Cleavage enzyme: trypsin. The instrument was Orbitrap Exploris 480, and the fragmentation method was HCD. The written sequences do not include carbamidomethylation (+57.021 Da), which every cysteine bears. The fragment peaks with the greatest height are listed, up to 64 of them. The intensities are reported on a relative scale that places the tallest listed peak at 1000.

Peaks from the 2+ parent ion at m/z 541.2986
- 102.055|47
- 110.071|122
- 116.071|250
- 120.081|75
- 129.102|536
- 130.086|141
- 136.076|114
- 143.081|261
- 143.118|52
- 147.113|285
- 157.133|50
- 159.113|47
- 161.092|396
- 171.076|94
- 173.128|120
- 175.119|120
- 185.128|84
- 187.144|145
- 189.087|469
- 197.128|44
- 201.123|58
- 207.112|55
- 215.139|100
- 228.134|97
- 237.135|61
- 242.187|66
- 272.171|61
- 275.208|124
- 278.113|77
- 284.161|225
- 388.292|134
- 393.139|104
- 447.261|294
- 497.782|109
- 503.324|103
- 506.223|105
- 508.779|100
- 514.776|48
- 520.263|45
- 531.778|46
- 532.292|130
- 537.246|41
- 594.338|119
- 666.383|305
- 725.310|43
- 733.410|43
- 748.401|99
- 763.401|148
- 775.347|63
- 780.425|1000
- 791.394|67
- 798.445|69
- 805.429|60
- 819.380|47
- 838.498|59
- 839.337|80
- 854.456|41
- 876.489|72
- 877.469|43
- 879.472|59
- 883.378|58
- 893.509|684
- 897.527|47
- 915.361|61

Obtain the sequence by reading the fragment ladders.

Neutral mass 1080.583 Da (precursor m/z 541.2986, 2+).

Starting from water plus a proton (19.018), the y series reads from the C-terminus:
y1 147.113: +128.095 = K
y2 275.208: +128.095 = K
y3 388.292: +113.084 = L/I
y4 503.324: +115.032 = D
y5 666.383: +163.059 = Y
y6 780.425: +114.042 = N
y7 893.509: +113.084 = L/I
From the end of the y ladder to the whole peptide (MH+): 188.08 = possibly G + M, or S + T (order not shown)

So far the sequence reads [188.08]LNYDLKK, with masses in place of the unread parts. I and L are not distinguished.

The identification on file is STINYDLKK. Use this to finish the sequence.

188.08 = ST (calculated 188.080)
Its calculated mass is 1080.582 Da, and the precursor gives 1080.583.

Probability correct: 0.99
Ions assigned: 147.113 -> y1, 275.208 -> y2, 388.292 -> y3, 503.324 -> y4, 666.383 -> y5, 780.425 -> y6, 893.509 -> y7, 447.261 -> y7++, 497.782 -> y8++, 189.087 -> b2, 129.102 -> y1-H2O, 130.086 -> y1-NH3, 763.401 -> y6-NH3, 876.489 -> y7-NH3, 171.076 -> b2-H2O, 284.161 -> b3-H2O, 161.092 -> a2, 532.292 -> precursor-H2O++, 187.144 -> int TI-CO, 197.128 -> int TI-H2O, 215.139 -> int TI, 228.134 -> int IN, 242.187 -> int LK, 278.113 -> int NY, 393.139 -> int NYD, 506.223 -> int INYD, 136.076 -> imm(Y)